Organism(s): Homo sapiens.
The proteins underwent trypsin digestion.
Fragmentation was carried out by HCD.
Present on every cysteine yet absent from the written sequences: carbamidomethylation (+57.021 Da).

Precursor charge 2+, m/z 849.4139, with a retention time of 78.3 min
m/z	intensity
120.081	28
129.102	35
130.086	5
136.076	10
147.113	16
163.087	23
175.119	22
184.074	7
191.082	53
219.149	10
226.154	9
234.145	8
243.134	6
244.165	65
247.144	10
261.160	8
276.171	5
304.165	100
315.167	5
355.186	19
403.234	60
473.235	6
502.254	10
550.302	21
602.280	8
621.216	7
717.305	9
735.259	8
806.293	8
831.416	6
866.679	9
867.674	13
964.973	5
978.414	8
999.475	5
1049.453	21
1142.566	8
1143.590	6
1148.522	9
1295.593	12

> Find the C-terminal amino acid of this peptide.
Residue: lysine (K).

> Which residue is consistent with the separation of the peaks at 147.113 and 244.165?
Subtraction gives 97.052, which matches the residue mass of proline (P) (97.053).

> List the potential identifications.
(carb)-FLVFVANFDENDPK
Assignment confidence: 0.99
Alternatives: nothing close

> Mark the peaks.
120.081 [immonium F], 129.102 [y1-H2O], 130.086 [y1-NH3], 147.113 [y1], 163.087 [a1], 191.082 [b1], 219.149 [internal VF-CO], 226.154 [y2-H2O], 244.165 [y2], 247.144 [internal VF], 276.171 [a2], 304.165 [b2], 403.234 [b3], 473.235 [y4], 550.302 [b4], 602.280 [y5], 717.305 [y6], 978.414 [y8], 1049.453 [y9], 1148.522 [y10], 1295.593 [y11]